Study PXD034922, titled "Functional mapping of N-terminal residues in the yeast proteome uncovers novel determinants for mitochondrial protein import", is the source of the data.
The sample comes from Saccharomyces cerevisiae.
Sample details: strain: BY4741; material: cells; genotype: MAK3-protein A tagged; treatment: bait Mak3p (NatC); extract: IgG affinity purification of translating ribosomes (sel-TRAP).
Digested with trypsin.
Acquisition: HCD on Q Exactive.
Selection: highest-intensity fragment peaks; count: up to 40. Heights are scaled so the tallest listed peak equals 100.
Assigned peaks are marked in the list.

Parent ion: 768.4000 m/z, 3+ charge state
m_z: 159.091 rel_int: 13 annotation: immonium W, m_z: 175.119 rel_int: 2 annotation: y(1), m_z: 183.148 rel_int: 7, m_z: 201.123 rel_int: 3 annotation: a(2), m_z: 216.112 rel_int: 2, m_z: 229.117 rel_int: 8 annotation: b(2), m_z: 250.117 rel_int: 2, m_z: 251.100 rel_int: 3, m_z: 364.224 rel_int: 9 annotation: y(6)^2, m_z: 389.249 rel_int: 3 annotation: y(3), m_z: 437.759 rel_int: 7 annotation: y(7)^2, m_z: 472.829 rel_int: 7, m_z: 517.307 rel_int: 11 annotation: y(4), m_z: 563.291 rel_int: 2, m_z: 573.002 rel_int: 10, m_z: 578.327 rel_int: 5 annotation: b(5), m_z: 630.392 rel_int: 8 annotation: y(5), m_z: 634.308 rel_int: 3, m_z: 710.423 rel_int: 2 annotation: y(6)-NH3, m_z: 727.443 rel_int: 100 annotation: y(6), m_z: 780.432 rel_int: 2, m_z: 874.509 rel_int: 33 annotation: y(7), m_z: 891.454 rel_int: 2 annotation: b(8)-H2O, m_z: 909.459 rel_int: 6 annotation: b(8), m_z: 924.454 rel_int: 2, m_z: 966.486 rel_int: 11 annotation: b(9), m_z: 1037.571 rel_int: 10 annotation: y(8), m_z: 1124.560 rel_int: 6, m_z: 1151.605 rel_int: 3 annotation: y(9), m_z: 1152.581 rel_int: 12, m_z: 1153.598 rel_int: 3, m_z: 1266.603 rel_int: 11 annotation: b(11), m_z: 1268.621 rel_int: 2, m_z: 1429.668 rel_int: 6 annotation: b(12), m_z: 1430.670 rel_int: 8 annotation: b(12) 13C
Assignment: VELVHTTEGWNYFPIQTLR - 0.99
Chemical formula: C107H159N27O30
Precursor error: +1.5 ppm
Backbone bonds with an ion: 12 of 18
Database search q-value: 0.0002